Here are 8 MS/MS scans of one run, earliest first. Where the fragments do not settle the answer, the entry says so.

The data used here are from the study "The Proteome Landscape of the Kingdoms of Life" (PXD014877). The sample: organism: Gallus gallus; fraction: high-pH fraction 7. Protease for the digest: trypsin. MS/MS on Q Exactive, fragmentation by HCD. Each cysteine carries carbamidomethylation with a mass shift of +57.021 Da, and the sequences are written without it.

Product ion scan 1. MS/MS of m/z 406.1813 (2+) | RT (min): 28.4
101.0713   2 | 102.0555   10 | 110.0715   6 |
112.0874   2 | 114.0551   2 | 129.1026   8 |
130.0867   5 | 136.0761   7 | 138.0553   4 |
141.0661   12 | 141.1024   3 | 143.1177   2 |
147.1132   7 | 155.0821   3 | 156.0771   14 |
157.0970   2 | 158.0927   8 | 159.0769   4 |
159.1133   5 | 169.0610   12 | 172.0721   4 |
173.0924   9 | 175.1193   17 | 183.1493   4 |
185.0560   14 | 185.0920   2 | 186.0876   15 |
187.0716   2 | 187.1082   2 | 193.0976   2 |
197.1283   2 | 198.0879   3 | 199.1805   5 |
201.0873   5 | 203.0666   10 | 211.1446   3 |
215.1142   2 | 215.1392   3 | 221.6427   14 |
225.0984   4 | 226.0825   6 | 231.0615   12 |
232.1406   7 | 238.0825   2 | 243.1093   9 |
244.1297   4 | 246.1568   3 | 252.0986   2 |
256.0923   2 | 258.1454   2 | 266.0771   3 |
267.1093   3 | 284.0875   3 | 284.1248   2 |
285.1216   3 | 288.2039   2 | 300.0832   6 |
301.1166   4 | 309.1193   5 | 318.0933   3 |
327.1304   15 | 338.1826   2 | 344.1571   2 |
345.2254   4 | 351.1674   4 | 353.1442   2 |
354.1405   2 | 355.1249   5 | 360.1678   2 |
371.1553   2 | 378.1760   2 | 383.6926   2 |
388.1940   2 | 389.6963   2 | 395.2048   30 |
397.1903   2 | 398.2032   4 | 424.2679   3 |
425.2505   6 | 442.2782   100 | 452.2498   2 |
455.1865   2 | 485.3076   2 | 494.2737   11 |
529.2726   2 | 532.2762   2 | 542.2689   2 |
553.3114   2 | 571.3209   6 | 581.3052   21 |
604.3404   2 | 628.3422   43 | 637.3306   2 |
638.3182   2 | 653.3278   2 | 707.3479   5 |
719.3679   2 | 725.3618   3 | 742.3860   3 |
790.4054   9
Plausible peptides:
* DDSVGYR, very likely
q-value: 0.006
Ions assigned: y3 (395.20), y5 (581.31), y1 (175.12), b2 (231.06), y4 (494.27), a2 (203.07), y1-NH3 (158.09), imm(Y) (136.08), b3-H2O (300.08), int(SVG) (244.13), b3 (318.09), y3-NH3 (378.18), imm(R-NH3) (112.09), y2 (338.18)

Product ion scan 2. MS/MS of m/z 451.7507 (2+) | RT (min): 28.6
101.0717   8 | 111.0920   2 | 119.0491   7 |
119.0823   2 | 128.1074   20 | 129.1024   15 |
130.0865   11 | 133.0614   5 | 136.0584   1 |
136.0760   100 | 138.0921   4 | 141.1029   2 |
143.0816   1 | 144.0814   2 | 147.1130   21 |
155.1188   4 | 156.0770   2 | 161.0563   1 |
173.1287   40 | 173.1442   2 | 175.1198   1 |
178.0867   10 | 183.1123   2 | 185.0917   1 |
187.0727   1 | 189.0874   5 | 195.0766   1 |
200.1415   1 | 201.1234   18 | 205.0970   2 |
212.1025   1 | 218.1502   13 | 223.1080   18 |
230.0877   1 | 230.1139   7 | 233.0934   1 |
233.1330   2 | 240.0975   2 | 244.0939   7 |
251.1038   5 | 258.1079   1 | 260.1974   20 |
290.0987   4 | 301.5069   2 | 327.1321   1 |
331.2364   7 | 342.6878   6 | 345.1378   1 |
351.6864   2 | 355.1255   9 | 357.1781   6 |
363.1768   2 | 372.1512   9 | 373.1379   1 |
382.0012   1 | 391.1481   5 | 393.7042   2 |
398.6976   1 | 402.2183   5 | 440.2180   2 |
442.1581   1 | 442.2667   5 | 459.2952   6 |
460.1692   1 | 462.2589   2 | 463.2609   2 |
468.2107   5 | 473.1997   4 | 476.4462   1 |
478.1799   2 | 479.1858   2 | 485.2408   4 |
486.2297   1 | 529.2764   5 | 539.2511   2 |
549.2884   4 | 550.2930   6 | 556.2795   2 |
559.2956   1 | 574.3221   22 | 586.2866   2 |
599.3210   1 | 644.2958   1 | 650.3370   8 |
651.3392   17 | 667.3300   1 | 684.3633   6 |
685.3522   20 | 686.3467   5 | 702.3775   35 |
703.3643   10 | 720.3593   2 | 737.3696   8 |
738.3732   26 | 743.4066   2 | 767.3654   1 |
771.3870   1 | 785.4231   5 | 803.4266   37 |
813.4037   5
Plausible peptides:
* VTQDQLAK, near certain
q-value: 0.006; Organism: Gallus gallus
Ions assigned: a2 (173.13), y7 (803.43), y6 (702.38), b7-H2O (738.37), y5 (574.32), y1 (147.11), b6 (685.35), b2 (201.12), y1-H2O (129.10), y2 (218.15), y1-NH3 (130.09), int(QDQ) (372.15), imm(Q) (101.07), int(QD) (244.09), int(TQ) (230.11), y3 (331.24), y6-H2O (684.36), y4 (459.30), y6-H2O²⁺ (342.69), int(DQL) (357.18), y7-H2O (785.42), y7²⁺ (402.22), y4-NH3 (442.27), int(TQDQ) (473.20), y7-NH3²⁺ (393.70), b2-H2O (183.11), int(TQD) (345.14), int(TQ-H2O) (212.10), int(TQD-H2O) (327.13), y2-H2O (200.14)

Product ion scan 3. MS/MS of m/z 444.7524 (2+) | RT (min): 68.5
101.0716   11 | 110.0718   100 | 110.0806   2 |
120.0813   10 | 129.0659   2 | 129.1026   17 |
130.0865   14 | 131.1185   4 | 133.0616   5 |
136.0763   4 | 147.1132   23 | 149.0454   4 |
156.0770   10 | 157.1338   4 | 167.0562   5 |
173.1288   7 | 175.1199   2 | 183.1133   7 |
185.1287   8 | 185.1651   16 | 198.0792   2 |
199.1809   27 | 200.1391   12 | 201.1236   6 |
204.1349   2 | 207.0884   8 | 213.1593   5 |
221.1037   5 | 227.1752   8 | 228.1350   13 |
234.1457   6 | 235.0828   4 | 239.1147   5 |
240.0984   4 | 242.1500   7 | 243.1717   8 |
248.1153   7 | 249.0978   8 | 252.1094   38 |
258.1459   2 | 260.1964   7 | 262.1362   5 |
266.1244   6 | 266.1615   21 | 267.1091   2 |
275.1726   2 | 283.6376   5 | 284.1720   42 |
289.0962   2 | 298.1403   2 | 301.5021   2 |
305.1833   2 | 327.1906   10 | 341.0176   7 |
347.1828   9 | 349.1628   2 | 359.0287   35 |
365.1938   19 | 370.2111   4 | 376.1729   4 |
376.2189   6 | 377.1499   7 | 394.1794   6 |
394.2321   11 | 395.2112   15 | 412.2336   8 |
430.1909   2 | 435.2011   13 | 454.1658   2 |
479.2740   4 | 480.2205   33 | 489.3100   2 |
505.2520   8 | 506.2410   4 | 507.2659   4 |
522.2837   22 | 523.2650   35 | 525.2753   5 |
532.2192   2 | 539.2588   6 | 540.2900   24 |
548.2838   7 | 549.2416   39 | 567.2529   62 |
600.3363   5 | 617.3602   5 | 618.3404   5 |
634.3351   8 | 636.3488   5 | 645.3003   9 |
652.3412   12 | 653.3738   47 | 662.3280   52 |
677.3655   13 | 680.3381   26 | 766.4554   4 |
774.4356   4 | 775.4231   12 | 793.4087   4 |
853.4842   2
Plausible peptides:
* ILNLCAGK, very likely
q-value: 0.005
Ions assigned: y6 (662.33), a2 (199.18), y1 (147.11), y1-H2O (129.10), y1-NH3 (130.09), y4 (435.20), y7 (775.42), y6-NH3 (645.30), b2 (227.18), y5 (548.28), y2 (204.13), y3 (275.17), y3-NH3 (258.15)

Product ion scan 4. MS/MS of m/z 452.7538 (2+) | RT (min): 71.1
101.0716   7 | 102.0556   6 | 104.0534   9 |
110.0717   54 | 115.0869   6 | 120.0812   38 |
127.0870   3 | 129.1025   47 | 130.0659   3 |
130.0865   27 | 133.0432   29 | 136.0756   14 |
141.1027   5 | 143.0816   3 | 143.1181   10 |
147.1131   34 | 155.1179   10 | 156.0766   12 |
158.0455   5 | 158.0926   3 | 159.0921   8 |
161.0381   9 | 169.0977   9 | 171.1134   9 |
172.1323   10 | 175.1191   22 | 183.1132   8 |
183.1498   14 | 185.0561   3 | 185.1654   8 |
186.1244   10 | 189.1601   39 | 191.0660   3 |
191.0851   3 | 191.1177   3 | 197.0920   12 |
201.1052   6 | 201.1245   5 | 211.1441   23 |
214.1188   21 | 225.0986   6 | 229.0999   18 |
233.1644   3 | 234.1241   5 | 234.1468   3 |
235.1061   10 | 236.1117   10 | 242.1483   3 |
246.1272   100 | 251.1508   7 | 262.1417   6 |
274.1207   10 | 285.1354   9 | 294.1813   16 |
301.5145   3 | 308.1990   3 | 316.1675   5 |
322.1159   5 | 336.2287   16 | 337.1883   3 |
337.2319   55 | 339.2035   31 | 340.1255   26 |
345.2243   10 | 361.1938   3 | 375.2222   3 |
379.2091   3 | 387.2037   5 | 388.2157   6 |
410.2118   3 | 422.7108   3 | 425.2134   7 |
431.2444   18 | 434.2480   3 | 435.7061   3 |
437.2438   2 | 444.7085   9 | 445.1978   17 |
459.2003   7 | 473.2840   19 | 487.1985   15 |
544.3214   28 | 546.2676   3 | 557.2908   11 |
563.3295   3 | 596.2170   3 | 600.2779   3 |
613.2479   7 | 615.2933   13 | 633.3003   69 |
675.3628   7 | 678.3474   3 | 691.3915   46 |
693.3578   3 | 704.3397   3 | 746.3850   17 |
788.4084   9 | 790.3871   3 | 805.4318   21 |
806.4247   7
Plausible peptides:
* VNFAQAVR, very likely
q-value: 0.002; Organism: Gallus gallus
Ions assigned: y6 (691.39), imm(F) (120.08), y5 (544.32), y1 (175.12), y7 (805.43), b2 (214.12), y4 (473.28), b2-NH3 (197.09), a2 (186.12), y3 (345.22), y7-NH3 (788.41), imm(Q) (101.07), y1-NH3 (158.09)

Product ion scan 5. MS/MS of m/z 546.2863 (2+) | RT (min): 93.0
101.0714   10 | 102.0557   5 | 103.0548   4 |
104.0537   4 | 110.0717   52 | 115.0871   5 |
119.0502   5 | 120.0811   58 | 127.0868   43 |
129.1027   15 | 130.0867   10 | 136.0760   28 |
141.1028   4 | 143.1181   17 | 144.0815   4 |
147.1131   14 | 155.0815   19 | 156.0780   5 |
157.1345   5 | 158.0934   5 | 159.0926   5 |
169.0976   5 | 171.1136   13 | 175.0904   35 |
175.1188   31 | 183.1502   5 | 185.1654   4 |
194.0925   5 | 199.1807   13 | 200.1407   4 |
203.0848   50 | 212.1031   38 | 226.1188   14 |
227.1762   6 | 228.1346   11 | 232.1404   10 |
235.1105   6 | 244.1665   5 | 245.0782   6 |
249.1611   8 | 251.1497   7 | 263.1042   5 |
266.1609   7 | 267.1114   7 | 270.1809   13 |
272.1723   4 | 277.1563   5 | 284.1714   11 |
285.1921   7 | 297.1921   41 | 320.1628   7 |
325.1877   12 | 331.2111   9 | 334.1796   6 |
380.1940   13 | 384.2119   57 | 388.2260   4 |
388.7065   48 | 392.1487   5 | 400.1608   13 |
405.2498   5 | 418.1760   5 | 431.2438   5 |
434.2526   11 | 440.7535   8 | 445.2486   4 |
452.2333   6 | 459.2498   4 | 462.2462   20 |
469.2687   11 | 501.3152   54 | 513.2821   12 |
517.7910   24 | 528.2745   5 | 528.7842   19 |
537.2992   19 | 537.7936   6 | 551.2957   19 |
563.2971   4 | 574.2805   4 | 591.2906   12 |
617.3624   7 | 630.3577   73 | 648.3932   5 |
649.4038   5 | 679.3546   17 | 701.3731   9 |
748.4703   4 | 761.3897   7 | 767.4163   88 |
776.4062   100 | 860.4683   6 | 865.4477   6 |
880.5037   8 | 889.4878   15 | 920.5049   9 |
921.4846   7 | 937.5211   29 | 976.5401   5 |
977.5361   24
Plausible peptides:
* AMLPQVNYR, very likely
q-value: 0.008; Organism: Gallus gallus
Ions assigned: y6 (776.41), b2 (203.08), y6²⁺ (388.71), a2 (175.09), y1 (175.12), imm(Y) (136.08), y4 (551.30), y5 (679.35), y7 (889.49), y6-NH3²⁺ (380.19), int(PQV) (325.19), imm(Q) (101.07), y1-NH3 (158.09), imm(M) (104.05), y7²⁺ (445.25)

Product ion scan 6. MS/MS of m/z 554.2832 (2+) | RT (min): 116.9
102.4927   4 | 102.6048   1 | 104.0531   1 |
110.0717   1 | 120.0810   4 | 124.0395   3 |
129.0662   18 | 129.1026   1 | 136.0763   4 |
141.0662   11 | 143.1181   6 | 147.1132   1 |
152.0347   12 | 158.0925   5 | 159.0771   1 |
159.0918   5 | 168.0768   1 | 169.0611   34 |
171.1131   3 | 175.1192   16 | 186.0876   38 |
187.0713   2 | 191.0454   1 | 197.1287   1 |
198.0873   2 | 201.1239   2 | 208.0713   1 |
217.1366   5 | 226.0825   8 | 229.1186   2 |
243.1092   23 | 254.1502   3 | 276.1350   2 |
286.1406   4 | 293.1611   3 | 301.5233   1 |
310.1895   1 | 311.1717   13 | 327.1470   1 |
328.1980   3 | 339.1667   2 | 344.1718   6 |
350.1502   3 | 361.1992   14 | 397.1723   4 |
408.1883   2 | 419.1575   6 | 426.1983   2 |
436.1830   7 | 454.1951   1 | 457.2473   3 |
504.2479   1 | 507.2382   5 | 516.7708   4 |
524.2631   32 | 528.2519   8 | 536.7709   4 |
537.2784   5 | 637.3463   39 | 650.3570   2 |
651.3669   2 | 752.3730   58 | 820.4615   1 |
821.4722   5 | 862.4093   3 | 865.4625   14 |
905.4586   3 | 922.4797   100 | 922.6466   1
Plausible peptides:
* GQGLDIYWR, near certain
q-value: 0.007
Ions assigned: y7 (922.48), y5 (752.37), y4 (637.35), b2 (186.09), b2-NH3 (169.06), y3 (524.26), b3 (243.11), y1 (175.12), y2 (361.20), y6 (865.46), b3-NH3 (226.08), y2-NH3 (344.17), int(GL-CO) (143.12), a2 (158.09), y3-NH3 (507.24), imm(W) (159.09), imm(Y) (136.08), y8-H2O²⁺ (516.77), int(GLD) (286.14), int(GL) (171.11), int(YW) (350.15), y7-NH3 (905.46), int(LD-CO) (201.12), b4-NH3 (339.17), int(LD) (229.12), b2-H2O (168.08), b5-NH3 (454.20)

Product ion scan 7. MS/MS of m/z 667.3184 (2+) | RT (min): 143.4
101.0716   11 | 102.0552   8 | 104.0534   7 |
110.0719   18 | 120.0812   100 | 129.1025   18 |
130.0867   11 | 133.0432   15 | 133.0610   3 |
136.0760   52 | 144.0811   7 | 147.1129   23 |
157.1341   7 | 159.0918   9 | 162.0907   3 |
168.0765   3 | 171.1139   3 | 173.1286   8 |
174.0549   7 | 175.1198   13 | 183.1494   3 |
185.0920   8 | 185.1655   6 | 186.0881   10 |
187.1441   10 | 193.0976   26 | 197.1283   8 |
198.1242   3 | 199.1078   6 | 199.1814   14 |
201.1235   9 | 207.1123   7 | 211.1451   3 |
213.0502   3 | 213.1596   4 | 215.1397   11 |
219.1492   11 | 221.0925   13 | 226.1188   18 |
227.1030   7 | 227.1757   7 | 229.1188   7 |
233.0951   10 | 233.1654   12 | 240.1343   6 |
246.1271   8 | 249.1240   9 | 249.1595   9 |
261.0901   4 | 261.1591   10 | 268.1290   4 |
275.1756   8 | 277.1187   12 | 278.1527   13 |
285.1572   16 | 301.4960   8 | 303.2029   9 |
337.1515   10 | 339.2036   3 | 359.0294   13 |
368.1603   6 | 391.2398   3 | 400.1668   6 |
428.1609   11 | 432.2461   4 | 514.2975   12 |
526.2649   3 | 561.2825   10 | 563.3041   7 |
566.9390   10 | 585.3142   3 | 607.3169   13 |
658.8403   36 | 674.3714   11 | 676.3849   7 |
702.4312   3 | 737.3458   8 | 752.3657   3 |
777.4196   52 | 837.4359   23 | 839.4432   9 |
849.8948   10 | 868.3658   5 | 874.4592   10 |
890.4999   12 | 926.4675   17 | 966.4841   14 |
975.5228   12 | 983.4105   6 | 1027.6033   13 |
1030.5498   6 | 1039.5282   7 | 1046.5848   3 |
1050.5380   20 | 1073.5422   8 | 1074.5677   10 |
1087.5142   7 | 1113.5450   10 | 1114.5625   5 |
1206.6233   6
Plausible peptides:
* EMFSYLSSELK, likely
Ions assigned: imm(F) (120.08), imm(Y) (136.08), y1 (147.11), y1-H2O (129.10), y8 (926.47), y1-NH3 (130.09), a2 (233.10), y7 (839.44), y9 (1073.54), a1 (102.06), y6 (676.38), y5 (563.30), imm(M) (104.05), b2 (261.09)
Likely interfering peptide: QGVCIGLSEIMK (2+, m/z 667.85): b2 (186.09), y2 (278.15), b3 (285.16), y7 (777.42), y8 (890.50), y11 (1206.62)

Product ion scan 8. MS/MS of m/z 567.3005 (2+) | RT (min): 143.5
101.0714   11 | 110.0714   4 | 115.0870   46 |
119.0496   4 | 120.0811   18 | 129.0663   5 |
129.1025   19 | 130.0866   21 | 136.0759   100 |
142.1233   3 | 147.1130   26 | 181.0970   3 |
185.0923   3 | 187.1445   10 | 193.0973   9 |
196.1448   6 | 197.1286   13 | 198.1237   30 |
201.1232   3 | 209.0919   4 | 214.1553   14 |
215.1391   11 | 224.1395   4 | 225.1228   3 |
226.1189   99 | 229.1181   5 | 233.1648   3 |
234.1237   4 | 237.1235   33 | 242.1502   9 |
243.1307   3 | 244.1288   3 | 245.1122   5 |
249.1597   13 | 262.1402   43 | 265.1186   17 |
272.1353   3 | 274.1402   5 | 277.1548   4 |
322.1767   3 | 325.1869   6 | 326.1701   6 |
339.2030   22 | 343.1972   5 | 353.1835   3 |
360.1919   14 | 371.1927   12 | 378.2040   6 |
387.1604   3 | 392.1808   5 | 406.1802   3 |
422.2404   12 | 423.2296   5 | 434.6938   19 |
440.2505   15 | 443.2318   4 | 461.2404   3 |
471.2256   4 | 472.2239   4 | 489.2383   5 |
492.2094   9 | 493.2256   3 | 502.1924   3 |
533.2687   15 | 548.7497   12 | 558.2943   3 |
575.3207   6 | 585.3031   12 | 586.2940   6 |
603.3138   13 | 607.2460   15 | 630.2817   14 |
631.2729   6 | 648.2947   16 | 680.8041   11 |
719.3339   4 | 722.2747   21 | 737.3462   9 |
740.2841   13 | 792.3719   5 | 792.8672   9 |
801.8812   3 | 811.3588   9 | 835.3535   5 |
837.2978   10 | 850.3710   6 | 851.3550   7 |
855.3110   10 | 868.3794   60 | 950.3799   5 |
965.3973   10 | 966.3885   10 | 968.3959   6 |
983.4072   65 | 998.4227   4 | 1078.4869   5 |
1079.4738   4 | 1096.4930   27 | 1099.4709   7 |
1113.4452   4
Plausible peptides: no confident match